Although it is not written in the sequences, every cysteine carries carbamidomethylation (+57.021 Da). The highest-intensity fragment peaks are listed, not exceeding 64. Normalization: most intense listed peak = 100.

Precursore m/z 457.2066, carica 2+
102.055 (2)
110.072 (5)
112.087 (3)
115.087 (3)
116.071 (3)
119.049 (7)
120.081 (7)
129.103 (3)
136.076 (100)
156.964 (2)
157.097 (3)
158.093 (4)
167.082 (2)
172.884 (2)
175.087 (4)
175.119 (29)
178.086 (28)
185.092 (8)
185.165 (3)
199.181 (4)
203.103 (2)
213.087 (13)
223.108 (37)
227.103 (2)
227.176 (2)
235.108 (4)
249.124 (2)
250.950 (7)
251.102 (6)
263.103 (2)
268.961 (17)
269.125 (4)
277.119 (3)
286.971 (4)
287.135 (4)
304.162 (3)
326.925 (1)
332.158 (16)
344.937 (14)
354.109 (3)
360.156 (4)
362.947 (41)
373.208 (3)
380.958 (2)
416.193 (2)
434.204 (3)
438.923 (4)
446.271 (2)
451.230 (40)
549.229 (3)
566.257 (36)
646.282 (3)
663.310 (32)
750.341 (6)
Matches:
- YSPDFER | almost certain, 99%
Formula: C41H56N10O14 | Precursor error: +1.0 ppm | Intensity explained: 68% | Observed mass: 912.399 Da | Termini: one end was not made by the enzyme | Residues whose order the peaks leave open: none
Ions assigned: 102.06 immonium E; 112.09 immonium R-NH3; 120.08 immonium F; 136.08 immonium Y; 157.10 int. SP-CO; 158.09 y1-NH3; 167.08 int. SP-H2O; 175.12 y1; 185.09 int. SP; 213.09 int. PD; 223.11 a2; 235.11 int. DF-CO; 249.12 int. FE-CO; 251.10 b2; 263.10 int. DF; 277.12 int. FE; 287.14 y2-NH3; 304.16 y2; 332.16 y5++; 360.16 int. PDF; 434.20 y3-NH3; 451.23 y3; 549.23 y4-NH3; 566.26 y4; 646.28 y5-NH3; 663.31 y5; 750.34 y6

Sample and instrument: Sampled organism(s): Rattus norvegicus. Sample conditions: method: nanoLC-MS/MS, data-dependent acquisition, label-free. enzyme=trypsin.